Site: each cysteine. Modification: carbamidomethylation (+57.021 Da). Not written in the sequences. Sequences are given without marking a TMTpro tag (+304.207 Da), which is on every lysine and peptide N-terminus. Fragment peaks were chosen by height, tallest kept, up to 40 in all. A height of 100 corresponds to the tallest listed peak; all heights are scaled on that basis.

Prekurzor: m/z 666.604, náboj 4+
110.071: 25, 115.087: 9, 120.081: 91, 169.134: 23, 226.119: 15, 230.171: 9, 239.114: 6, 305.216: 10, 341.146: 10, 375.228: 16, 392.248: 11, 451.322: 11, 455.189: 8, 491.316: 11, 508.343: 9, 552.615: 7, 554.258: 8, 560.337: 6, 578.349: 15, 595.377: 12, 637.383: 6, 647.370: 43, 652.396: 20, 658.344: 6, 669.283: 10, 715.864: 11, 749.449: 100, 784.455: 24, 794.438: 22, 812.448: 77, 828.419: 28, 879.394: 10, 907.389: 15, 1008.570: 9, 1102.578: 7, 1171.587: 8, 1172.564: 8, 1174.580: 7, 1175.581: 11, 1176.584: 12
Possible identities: {"SVSSFPVPQDNVDTHPGSGK": 0.99}
Modifications: only the fixed ones
Matched intensity: 83%
Source protein: Autophagy-related protein 16-1 (ATG16L1, Q676U5)
Residues: 287-306
Order taken from the database: S4-F5, P6-V7, P8-Q9, D10-V12, D13-H15
Labelled peaks: 749.449 [y5] | 120.081 [imm. F] | 812.448 [b5] | 647.370 [b4-H2O] | 828.419 [y13^2] | 110.071 [imm. H] | 784.455 [a5] | 794.438 [b5-H2O] | 652.396 [y4] | 375.228 [y5^2] | 578.349 [b3] | 226.119 [PQ internal] | 595.377 [y3] | 715.864 [y11^2] | 491.316 [b2] | 451.322 [y1] | 392.248 [b1] | 669.283 [PQDNVD internal] | 341.146 [PQD internal] | 305.216 [tag ion] | 508.343 [y2] | 1008.570 [b7] | 455.189 [PQDN internal] | 554.258 [PQDNV internal] | 1102.578 [y8] | 552.615 [y13^3] | 560.337 [b3-H2O] | 239.114 [TH internal]

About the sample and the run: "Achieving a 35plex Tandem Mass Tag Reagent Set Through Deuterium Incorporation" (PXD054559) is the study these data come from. Source organism: Homo sapiens. Recorded for this sample: material: cells. Protein digestion was performed with trypsin. How were the ions fragmented? By HCD.